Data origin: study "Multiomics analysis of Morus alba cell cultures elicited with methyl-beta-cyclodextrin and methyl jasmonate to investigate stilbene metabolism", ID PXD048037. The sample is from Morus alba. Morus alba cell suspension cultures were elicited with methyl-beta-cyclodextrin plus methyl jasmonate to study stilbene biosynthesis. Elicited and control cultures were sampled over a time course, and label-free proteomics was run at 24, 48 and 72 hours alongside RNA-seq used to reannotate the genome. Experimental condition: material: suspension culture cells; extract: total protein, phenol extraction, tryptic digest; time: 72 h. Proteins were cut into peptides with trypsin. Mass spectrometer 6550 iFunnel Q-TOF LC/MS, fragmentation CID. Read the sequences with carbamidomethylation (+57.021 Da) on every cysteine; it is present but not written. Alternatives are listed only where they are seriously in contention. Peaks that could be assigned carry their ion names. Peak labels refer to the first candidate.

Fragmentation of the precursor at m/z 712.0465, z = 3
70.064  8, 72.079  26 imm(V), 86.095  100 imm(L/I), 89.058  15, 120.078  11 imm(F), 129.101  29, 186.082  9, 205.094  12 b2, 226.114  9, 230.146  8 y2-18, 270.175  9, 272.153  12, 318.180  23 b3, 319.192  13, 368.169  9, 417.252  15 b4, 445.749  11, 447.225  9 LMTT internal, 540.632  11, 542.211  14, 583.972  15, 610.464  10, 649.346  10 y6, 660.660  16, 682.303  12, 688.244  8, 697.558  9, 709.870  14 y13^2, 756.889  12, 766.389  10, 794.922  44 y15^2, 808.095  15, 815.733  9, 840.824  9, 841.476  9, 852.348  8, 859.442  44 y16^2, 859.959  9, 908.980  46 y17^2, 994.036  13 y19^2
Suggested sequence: FGIVEGLMTTVHSITATQKT
Probability: 0.90
Modifications: none; Calculated monoisotopic mass: 2133.1140 Da; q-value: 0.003; Measured neutral mass: 2133.118 Da; Cleavage: one end was not made by the enzyme; Residues the ladder does not order: G6-L7, M8-I14, T15-T20